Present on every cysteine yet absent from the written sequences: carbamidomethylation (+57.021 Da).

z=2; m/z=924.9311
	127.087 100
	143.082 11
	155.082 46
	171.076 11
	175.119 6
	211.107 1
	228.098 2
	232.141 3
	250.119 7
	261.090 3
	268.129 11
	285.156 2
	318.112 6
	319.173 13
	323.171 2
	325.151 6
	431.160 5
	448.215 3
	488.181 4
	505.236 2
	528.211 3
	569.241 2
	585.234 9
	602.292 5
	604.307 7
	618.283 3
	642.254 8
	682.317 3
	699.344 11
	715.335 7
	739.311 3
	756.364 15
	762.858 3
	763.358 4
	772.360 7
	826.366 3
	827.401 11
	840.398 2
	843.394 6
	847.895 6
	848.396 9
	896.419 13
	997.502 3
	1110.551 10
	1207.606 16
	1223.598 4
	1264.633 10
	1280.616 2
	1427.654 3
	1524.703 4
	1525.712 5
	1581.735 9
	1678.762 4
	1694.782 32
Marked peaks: 127.09: a2+, 143.08: int. P(ox)G-CO, 155.08: b2+, 171.08: int. P(ox)G, 175.12: y1+, 211.11: int. PP(ox), 232.14: y2+, 250.12: b3-H2O+, 261.09: int. P(ox)M(ox), 268.13: b3+, 318.11: int. GP(ox)M(ox), 319.17: y3+, 323.17: int. AGPP, 325.15: b4+, 431.16: int. P(ox)GP(ox)M(ox), 448.22: y4+, 488.18: int. P(ox)GP(ox)M(ox)G, 505.24: y5+, 528.21: int. PP(ox)GP(ox)M(ox), 585.23: b6+, 602.29: y6+, 604.31: y13++, 642.25: b7+, 682.32: y7-NH3+, 699.34: y7+, 739.31: b8+, 756.36: y8+, 762.86: y16++, 763.36: y16++ isotope, 827.40: y9+, 847.90: y18++, 848.40: y18++ isotope, 896.42: y19++, 997.50: y11+, 1110.55: y12+, 1207.61: y13+, 1264.63: y14+, 1524.70: y16+, 1525.71: y16+ isotope, 1581.74: y17+, 1694.78: y18+
Hits:
  GPP(ox)GP(ox)M(ox)GPP(ox)GLAGPPGESGR, 75%
Measured neutral mass: 1847.848 Da

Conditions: Source species: Homo sapiens. The sample: material: Achilles tendon; extract: fascicle (laser capture). Proteolysis: trypsin. Data acquired on Q Exactive.